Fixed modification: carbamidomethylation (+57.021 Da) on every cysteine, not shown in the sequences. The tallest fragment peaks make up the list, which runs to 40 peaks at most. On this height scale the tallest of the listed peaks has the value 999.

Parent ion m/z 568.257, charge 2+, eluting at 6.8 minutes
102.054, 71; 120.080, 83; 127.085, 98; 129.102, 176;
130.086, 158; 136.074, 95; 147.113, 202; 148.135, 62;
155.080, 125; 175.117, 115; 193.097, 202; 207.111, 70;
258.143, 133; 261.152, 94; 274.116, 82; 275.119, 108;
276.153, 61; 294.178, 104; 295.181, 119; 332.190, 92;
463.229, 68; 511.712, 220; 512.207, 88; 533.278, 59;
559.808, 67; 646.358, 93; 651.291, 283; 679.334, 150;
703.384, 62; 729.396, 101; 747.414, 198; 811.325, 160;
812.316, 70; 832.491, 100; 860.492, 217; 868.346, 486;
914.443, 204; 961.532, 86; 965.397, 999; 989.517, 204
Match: LGPGCGMMAGGK
Assignment confidence: near certain
Theoretical neutral mass: 1134.4984 Da
Matched intensity: 51%
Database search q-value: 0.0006
Peak annotations:
m/z 127.085: int(GP-CO)
m/z 129.102: y1-H2O
m/z 130.086: y1-NH3
m/z 147.113: y1
m/z 155.080: int(GP)
m/z 261.152: y3
m/z 332.190: y4
m/z 463.229: y5
m/z 511.712: y11^2
m/z 651.291: y7
m/z 811.325: y8
m/z 868.346: y9
m/z 965.397: y10

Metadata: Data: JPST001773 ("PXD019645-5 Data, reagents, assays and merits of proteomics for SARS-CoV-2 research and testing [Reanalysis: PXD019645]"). Proteins were cut into peptides with trypsin. Measured on Orbitrap Fusion Lumos.